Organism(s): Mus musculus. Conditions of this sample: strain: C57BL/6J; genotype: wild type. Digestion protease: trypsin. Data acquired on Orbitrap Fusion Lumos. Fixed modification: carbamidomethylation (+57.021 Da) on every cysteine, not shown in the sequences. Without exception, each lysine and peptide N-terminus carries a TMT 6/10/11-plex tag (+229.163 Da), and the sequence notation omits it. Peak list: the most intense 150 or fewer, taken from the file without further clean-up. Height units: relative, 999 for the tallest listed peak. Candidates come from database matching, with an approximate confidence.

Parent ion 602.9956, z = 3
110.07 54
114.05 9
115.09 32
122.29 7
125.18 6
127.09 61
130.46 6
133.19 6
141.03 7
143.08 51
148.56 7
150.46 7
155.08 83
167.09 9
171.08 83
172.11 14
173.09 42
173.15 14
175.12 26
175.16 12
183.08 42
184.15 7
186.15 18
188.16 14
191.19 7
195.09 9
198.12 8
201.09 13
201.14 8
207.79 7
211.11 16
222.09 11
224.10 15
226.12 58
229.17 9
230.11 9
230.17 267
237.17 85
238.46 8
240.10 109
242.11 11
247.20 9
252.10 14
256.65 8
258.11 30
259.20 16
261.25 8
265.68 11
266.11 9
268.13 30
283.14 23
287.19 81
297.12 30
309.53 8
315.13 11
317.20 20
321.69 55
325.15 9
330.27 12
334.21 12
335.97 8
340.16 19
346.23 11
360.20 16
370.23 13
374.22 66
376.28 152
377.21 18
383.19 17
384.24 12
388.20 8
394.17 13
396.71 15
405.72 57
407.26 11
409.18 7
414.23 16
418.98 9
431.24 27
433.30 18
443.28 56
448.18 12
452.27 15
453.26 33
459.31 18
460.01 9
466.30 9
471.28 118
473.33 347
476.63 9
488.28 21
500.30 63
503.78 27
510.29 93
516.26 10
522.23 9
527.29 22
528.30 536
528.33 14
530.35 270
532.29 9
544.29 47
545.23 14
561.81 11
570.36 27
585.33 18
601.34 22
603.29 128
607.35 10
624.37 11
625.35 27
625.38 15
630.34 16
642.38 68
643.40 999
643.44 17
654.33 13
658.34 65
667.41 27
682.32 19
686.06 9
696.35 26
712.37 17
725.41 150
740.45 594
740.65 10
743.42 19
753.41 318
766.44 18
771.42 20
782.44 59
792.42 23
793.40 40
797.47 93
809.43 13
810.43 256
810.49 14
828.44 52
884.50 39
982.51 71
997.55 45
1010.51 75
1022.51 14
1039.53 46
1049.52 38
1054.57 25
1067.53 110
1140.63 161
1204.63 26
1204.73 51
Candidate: GPSGPQGP[Oxidation]SGPP[Oxidation]GPK
Confidence: 90%
Alternatives: none
Mods: oxidation on P8 and oxidation on P12; Molecular formula: C73[13C]8H129N19[15N]2O25; Calculated mass: 1805.9678 Da; Matched intensity: 75%; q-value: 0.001
Identified fragments: 643.40 y4+; 740.45 y5+; 528.30 b4+; 473.33 y2+; 753.41 b6+; 530.35 y3+; 230.17 whole tag; 810.43 b7+; 376.28 y1+; 725.41 a6+; 471.28 b3+; 1067.53 b10+; 240.10 int(GP[Oxidation]S-H2O); 510.29 b4-H2O+; 797.47 y6+; 237.17 y2++; 155.08 int(GP); 171.08 int(GP[Oxidation]); 287.19 b1+; 1010.51 b9+; 982.51 a9+; 500.30 a4+; 127.09 int(GP-CO); 782.44 a7+; 226.12 int(PQ); 443.28 a3+; 143.08 int(GP[Oxidation]-CO); 1039.53 a10+; 997.55 y8+; 183.08 int(P[Oxidation]S-H2O); 173.09 int(P[Oxidation]S-CO); 793.40 b7-NH3+; 884.50 y7+; 1049.52 b10-H2O+; 453.26 b3-H2O+; 258.11 int(GP[Oxidation]S); 268.13 int(GPP[Oxidation]); 625.35 b5+; 1054.57 y9+; 283.14 int(GPQ); 792.42 b7-H2O+; 340.16 int(GPQG); 712.37 y13++; 259.20 a1+; 211.11 int(PP[Oxidation]); 625.38 y4-H2O+; 224.10 int(PSG-H2O); 201.09 int(P[Oxidation]S); 384.24 b2+; 242.11 int(PSG); 265.68 y3++; 315.13 int(GP[Oxidation]SG); 325.15 int(GPP[Oxidation]G); 198.12 int(PQ-CO)